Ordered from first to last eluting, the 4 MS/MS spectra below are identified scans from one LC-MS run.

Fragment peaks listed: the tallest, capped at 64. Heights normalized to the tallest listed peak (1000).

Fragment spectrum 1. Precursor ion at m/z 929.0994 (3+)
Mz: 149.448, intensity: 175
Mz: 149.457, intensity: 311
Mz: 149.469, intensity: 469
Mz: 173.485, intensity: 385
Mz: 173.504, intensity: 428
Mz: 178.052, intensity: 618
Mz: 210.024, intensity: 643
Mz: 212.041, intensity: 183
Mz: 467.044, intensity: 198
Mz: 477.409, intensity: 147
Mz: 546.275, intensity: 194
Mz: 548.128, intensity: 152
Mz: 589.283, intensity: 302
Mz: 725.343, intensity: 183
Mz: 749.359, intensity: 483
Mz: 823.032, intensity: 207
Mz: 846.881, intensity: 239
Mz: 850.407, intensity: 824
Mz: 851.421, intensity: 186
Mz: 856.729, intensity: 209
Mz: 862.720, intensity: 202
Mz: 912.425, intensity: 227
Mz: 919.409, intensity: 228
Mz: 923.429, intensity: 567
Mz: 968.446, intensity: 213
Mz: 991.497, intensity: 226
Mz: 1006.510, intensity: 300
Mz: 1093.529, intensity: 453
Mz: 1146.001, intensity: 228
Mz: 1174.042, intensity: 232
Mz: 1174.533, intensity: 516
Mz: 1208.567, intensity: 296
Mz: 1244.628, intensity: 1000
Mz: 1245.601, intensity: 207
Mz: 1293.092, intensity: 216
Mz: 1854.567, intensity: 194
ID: TVTHGSELAGHSSANQDSGVTTTSGPMR 90%
Assignments:
Mz: 149.448, intensity: 175, ion: ?
Mz: 149.457, intensity: 311, ion: ?
Mz: 149.469, intensity: 469, ion: ?
Mz: 173.485, intensity: 385, ion: ?
Mz: 173.504, intensity: 428, ion: ?
Mz: 178.052, intensity: 618, ion: ?
Mz: 210.024, intensity: 643, ion: ?
Mz: 212.041, intensity: 183, ion: ?
Mz: 467.044, intensity: 198, ion: ?
Mz: 477.409, intensity: 147, ion: ?
Mz: 546.275, intensity: 194, ion: ?
Mz: 548.128, intensity: 152, ion: ?
Mz: 589.283, intensity: 302, ion: b12++
Mz: 725.343, intensity: 183, ion: b15++
Mz: 749.359, intensity: 483, ion: y7+
Mz: 823.032, intensity: 207, ion: ?
Mz: 846.881, intensity: 239, ion: b17++
Mz: 850.407, intensity: 824, ion: y8+
Mz: 851.421, intensity: 186, ion: ?
Mz: 856.729, intensity: 209, ion: ?
Mz: 862.720, intensity: 202, ion: ?
Mz: 912.425, intensity: 227, ion: ?
Mz: 919.409, intensity: 228, ion: ?
Mz: 923.429, intensity: 567, ion: precursor-NH3+++
Mz: 968.446, intensity: 213, ion: b20++
Mz: 991.497, intensity: 226, ion: ?
Mz: 1006.510, intensity: 300, ion: y10+
Mz: 1093.529, intensity: 453, ion: y11+
Mz: 1146.001, intensity: 228, ion: ?
Mz: 1174.042, intensity: 232, ion: y24++
Mz: 1174.533, intensity: 516, ion: ?
Mz: 1208.567, intensity: 296, ion: y12+
Mz: 1244.628, intensity: 1000, ion: ?
Mz: 1245.601, intensity: 207, ion: ?
Mz: 1293.092, intensity: 216, ion: y26++
Mz: 1854.567, intensity: 194, ion: ?

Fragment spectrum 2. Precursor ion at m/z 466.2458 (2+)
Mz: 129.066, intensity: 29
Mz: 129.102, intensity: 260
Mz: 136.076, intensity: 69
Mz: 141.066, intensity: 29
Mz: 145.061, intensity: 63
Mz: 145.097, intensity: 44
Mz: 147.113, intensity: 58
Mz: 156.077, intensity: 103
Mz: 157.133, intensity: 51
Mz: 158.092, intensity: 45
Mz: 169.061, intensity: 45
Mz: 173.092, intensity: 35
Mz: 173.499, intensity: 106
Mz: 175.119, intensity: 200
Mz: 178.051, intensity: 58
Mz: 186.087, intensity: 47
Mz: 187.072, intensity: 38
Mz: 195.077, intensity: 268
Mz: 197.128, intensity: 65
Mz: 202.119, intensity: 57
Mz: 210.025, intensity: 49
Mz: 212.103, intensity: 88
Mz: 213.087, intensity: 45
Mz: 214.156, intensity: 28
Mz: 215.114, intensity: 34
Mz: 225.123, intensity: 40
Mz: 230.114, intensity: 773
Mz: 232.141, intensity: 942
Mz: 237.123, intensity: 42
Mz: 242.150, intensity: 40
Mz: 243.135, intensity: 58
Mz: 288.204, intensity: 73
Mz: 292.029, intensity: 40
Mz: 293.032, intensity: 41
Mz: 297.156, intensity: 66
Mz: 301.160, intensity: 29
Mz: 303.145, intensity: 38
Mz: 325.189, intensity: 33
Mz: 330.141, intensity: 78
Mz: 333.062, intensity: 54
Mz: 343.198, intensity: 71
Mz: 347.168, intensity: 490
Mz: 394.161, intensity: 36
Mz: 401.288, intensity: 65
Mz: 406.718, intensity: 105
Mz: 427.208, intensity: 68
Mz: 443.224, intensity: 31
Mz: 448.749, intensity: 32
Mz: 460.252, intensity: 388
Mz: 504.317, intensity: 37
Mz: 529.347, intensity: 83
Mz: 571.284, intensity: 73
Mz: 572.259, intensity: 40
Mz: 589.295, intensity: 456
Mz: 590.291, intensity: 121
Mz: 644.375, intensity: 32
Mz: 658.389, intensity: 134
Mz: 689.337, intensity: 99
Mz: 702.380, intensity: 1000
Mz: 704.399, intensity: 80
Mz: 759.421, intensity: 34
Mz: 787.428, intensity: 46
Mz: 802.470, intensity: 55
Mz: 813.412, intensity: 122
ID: SGEEQLLR 90%
Assignments:
Mz: 129.066, intensity: 29, ion: ?
Mz: 129.102, intensity: 260, ion: ?
Mz: 136.076, intensity: 69, ion: ?
Mz: 141.066, intensity: 29, ion: ?
Mz: 145.061, intensity: 63, ion: b2+
Mz: 145.097, intensity: 44, ion: ?
Mz: 147.113, intensity: 58, ion: ?
Mz: 156.077, intensity: 103, ion: ?
Mz: 157.133, intensity: 51, ion: ?
Mz: 158.092, intensity: 45, ion: y1-NH3+
Mz: 169.061, intensity: 45, ion: ?
Mz: 173.092, intensity: 35, ion: ?
Mz: 173.499, intensity: 106, ion: ?
Mz: 175.119, intensity: 200, ion: y1+
Mz: 178.051, intensity: 58, ion: ?
Mz: 186.087, intensity: 47, ion: ?
Mz: 187.072, intensity: 38, ion: ?
Mz: 195.077, intensity: 268, ion: ?
Mz: 197.128, intensity: 65, ion: ?
Mz: 202.119, intensity: 57, ion: ?
Mz: 210.025, intensity: 49, ion: ?
Mz: 212.103, intensity: 88, ion: ?
Mz: 213.087, intensity: 45, ion: ?
Mz: 214.156, intensity: 28, ion: ?
Mz: 215.114, intensity: 34, ion: ?
Mz: 225.123, intensity: 40, ion: ?
Mz: 230.114, intensity: 773, ion: ?
Mz: 232.141, intensity: 942, ion: ?
Mz: 237.123, intensity: 42, ion: ?
Mz: 242.150, intensity: 40, ion: ?
Mz: 243.135, intensity: 58, ion: ?
Mz: 288.204, intensity: 73, ion: y2+
Mz: 292.029, intensity: 40, ion: ?
Mz: 293.032, intensity: 41, ion: ?
Mz: 297.156, intensity: 66, ion: ?
Mz: 301.160, intensity: 29, ion: ?
Mz: 303.145, intensity: 38, ion: ?
Mz: 325.189, intensity: 33, ion: ?
Mz: 330.141, intensity: 78, ion: ?
Mz: 333.062, intensity: 54, ion: ?
Mz: 343.198, intensity: 71, ion: ?
Mz: 347.168, intensity: 490, ion: ?
Mz: 394.161, intensity: 36, ion: ?
Mz: 401.288, intensity: 65, ion: y3+
Mz: 406.718, intensity: 105, ion: ?
Mz: 427.208, intensity: 68, ion: ?
Mz: 443.224, intensity: 31, ion: ?
Mz: 448.749, intensity: 32, ion: ?
Mz: 460.252, intensity: 388, ion: ?
Mz: 504.317, intensity: 37, ion: ?
Mz: 529.347, intensity: 83, ion: y4+
Mz: 571.284, intensity: 73, ion: ?
Mz: 572.259, intensity: 40, ion: ?
Mz: 589.295, intensity: 456, ion: ?
Mz: 590.291, intensity: 121, ion: ?
Mz: 644.375, intensity: 32, ion: ?
Mz: 658.389, intensity: 134, ion: y5+
Mz: 689.337, intensity: 99, ion: ?
Mz: 702.380, intensity: 1000, ion: ?
Mz: 704.399, intensity: 80, ion: ?
Mz: 759.421, intensity: 34, ion: ?
Mz: 787.428, intensity: 46, ion: y6+
Mz: 802.470, intensity: 55, ion: ?
Mz: 813.412, intensity: 122, ion: ?

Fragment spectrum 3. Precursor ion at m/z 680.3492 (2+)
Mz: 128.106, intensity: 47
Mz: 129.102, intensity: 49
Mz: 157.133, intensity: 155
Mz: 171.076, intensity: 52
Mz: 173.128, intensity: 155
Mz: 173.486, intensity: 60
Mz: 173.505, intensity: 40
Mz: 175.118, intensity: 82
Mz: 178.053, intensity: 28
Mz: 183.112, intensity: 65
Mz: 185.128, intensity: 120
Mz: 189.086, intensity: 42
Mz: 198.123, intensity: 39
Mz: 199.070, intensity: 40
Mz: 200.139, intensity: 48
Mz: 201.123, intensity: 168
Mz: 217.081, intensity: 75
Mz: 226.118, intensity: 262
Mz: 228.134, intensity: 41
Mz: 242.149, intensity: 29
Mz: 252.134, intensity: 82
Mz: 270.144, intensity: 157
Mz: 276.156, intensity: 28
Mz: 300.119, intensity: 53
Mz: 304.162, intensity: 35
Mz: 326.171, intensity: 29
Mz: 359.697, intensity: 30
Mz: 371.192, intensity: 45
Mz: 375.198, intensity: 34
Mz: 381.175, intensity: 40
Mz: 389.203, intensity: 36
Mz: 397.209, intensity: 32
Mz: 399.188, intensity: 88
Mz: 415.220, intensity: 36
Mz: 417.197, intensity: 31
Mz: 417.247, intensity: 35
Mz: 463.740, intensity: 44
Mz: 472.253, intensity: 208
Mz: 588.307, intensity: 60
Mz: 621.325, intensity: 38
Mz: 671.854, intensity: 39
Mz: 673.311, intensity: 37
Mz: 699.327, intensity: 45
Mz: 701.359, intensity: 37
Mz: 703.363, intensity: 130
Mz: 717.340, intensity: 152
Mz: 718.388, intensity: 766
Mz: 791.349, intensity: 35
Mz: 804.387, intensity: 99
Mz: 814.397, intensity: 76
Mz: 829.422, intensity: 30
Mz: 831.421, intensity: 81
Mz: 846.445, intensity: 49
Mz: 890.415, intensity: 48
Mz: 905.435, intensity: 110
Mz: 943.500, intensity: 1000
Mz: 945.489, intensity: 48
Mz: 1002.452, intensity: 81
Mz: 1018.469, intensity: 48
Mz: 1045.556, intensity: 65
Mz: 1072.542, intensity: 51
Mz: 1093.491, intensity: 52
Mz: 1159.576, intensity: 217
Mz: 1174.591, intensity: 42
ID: VTSEPQPGFLER 99%
Assignments:
Mz: 128.106, intensity: 47, ion: ?
Mz: 129.102, intensity: 49, ion: ?
Mz: 157.133, intensity: 155, ion: ?
Mz: 171.076, intensity: 52, ion: internal-TS-H2O
Mz: 173.128, intensity: 155, ion: a2+
Mz: 173.486, intensity: 60, ion: ?
Mz: 173.505, intensity: 40, ion: ?
Mz: 175.118, intensity: 82, ion: y1+
Mz: 178.053, intensity: 28, ion: ?
Mz: 183.112, intensity: 65, ion: b2-H2O+
Mz: 185.128, intensity: 120, ion: ?
Mz: 189.086, intensity: 42, ion: internal-TS
Mz: 198.123, intensity: 39, ion: internal-PQ-CO
Mz: 199.070, intensity: 40, ion: internal-SE-H2O
Mz: 200.139, intensity: 48, ion: ?
Mz: 201.123, intensity: 168, ion: b2+
Mz: 217.081, intensity: 75, ion: internal-SE
Mz: 226.118, intensity: 262, ion: internal-PQ
Mz: 228.134, intensity: 41, ion: ?
Mz: 242.149, intensity: 29, ion: ?
Mz: 252.134, intensity: 82, ion: ?
Mz: 270.144, intensity: 157, ion: b3-H2O+
Mz: 276.156, intensity: 28, ion: ?
Mz: 300.119, intensity: 53, ion: ?
Mz: 304.162, intensity: 35, ion: y2+
Mz: 326.171, intensity: 29, ion: ?
Mz: 359.697, intensity: 30, ion: y6++
Mz: 371.192, intensity: 45, ion: ?
Mz: 375.198, intensity: 34, ion: ?
Mz: 381.175, intensity: 40, ion: ?
Mz: 389.203, intensity: 36, ion: a4+
Mz: 397.209, intensity: 32, ion: ?
Mz: 399.188, intensity: 88, ion: b4-H2O+
Mz: 415.220, intensity: 36, ion: ?
Mz: 417.197, intensity: 31, ion: b4+
Mz: 417.247, intensity: 35, ion: y3+
Mz: 463.740, intensity: 44, ion: y8-NH3++
Mz: 472.253, intensity: 208, ion: y8++
Mz: 588.307, intensity: 60, ion: ?
Mz: 621.325, intensity: 38, ion: ?
Mz: 671.854, intensity: 39, ion: ?
Mz: 673.311, intensity: 37, ion: ?
Mz: 699.327, intensity: 45, ion: ?
Mz: 701.359, intensity: 37, ion: y6-NH3+
Mz: 703.363, intensity: 130, ion: ?
Mz: 717.340, intensity: 152, ion: ?
Mz: 718.388, intensity: 766, ion: y6+
Mz: 791.349, intensity: 35, ion: ?
Mz: 804.387, intensity: 99, ion: ?
Mz: 814.397, intensity: 76, ion: ?
Mz: 829.422, intensity: 30, ion: y7-NH3+
Mz: 831.421, intensity: 81, ion: ?
Mz: 846.445, intensity: 49, ion: y7+
Mz: 890.415, intensity: 48, ion: ?
Mz: 905.435, intensity: 110, ion: ?
Mz: 943.500, intensity: 1000, ion: y8+
Mz: 945.489, intensity: 48, ion: ?
Mz: 1002.452, intensity: 81, ion: ?
Mz: 1018.469, intensity: 48, ion: ?
Mz: 1045.556, intensity: 65, ion: ?
Mz: 1072.542, intensity: 51, ion: y9+
Mz: 1093.491, intensity: 52, ion: ?
Mz: 1159.576, intensity: 217, ion: y10+
Mz: 1174.591, intensity: 42, ion: ?

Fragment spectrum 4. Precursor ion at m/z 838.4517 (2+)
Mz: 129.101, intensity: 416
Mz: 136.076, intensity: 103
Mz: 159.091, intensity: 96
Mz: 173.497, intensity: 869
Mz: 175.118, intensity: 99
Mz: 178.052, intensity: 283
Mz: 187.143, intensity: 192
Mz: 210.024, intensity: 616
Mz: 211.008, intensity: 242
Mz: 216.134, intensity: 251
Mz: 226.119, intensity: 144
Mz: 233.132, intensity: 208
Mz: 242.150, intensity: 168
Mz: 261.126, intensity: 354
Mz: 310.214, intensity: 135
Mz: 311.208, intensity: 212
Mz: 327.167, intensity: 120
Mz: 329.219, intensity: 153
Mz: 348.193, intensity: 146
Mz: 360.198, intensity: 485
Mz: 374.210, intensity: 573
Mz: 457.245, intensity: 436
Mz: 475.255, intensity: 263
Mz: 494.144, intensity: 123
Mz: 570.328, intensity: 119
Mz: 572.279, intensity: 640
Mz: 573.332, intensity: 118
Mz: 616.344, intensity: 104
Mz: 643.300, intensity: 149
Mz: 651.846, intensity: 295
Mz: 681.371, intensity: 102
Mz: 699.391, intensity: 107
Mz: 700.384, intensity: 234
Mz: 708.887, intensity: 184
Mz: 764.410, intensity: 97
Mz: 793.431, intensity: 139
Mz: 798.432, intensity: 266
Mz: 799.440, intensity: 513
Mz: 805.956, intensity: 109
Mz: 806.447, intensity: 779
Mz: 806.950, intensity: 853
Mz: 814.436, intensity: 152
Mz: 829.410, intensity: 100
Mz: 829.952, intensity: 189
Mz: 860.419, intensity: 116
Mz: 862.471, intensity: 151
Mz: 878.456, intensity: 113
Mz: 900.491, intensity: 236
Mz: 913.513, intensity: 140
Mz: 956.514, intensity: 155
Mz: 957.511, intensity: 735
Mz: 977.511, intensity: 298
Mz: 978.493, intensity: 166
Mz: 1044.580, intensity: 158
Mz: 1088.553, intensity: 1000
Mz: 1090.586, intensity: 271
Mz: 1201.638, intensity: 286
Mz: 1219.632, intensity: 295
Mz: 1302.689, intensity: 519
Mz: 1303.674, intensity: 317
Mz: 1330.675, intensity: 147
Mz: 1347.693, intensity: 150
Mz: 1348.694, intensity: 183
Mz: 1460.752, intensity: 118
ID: SKLQEIDVFNNQLK 99%
Assignments:
Mz: 129.101, intensity: 416, ion: y1-H2O+
Mz: 136.076, intensity: 103, ion: ?
Mz: 159.091, intensity: 96, ion: ?
Mz: 173.497, intensity: 869, ion: ?
Mz: 175.118, intensity: 99, ion: ?
Mz: 178.052, intensity: 283, ion: ?
Mz: 187.143, intensity: 192, ion: ?
Mz: 210.024, intensity: 616, ion: ?
Mz: 211.008, intensity: 242, ion: ?
Mz: 216.134, intensity: 251, ion: b2+
Mz: 226.119, intensity: 144, ion: ?
Mz: 233.132, intensity: 208, ion: ?
Mz: 242.150, intensity: 168, ion: ?
Mz: 261.126, intensity: 354, ion: ?
Mz: 310.214, intensity: 135, ion: ?
Mz: 311.208, intensity: 212, ion: b3-H2O+
Mz: 327.167, intensity: 120, ion: ?
Mz: 329.219, intensity: 153, ion: b3+
Mz: 348.193, intensity: 146, ion: ?
Mz: 360.198, intensity: 485, ion: ?
Mz: 374.210, intensity: 573, ion: ?
Mz: 457.245, intensity: 436, ion: b8++
Mz: 475.255, intensity: 263, ion: ?
Mz: 494.144, intensity: 123, ion: ?
Mz: 570.328, intensity: 119, ion: ?
Mz: 572.279, intensity: 640, ion: ?
Mz: 573.332, intensity: 118, ion: ?
Mz: 616.344, intensity: 104, ion: y5+
Mz: 643.300, intensity: 149, ion: ?
Mz: 651.846, intensity: 295, ion: ?
Mz: 681.371, intensity: 102, ion: ?
Mz: 699.391, intensity: 107, ion: b6+
Mz: 700.384, intensity: 234, ion: ?
Mz: 708.887, intensity: 184, ion: ?
Mz: 764.410, intensity: 97, ion: ?
Mz: 793.431, intensity: 139, ion: ?
Mz: 798.432, intensity: 266, ion: ?
Mz: 799.440, intensity: 513, ion: ?
Mz: 805.956, intensity: 109, ion: ?
Mz: 806.447, intensity: 779, ion: ?
Mz: 806.950, intensity: 853, ion: ?
Mz: 814.436, intensity: 152, ion: b7+
Mz: 829.410, intensity: 100, ion: ?
Mz: 829.952, intensity: 189, ion: precursor-NH3++
Mz: 860.419, intensity: 116, ion: ?
Mz: 862.471, intensity: 151, ion: y7+
Mz: 878.456, intensity: 113, ion: ?
Mz: 900.491, intensity: 236, ion: ?
Mz: 913.513, intensity: 140, ion: b8+
Mz: 956.514, intensity: 155, ion: ?
Mz: 957.511, intensity: 735, ion: ?
Mz: 977.511, intensity: 298, ion: y8+
Mz: 978.493, intensity: 166, ion: ?
Mz: 1044.580, intensity: 158, ion: ?
Mz: 1088.553, intensity: 1000, ion: ?
Mz: 1090.586, intensity: 271, ion: y9+
Mz: 1201.638, intensity: 286, ion: y10-H2O+
Mz: 1219.632, intensity: 295, ion: y10+
Mz: 1302.689, intensity: 519, ion: ?
Mz: 1303.674, intensity: 317, ion: ?
Mz: 1330.675, intensity: 147, ion: y11-NH3+
Mz: 1347.693, intensity: 150, ion: y11+
Mz: 1348.694, intensity: 183, ion: y11+ 13C
Mz: 1460.752, intensity: 118, ion: y12+

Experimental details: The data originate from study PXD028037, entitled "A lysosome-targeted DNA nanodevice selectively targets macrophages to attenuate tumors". The origin of the sample is Mus musculus. The study asks why tumor-associated macrophages cross-present antigens poorly, linking this to hyperactive lysosomal cysteine protease activity, and tests a lysosome-targeted DNA nanodevice (E64-DNA) that inhibits these proteases in mouse tumor models. Proteomics compared whole-cell lysates of M1 and M2 bone marrow-derived macrophages and sorted M1-like and M2-like tumor-associated macrophages. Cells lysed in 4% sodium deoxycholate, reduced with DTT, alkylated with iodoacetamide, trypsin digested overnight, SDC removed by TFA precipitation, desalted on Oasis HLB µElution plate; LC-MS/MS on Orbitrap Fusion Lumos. Digestion protease: trypsin. Measured on Orbitrap Fusion Lumos (HCD).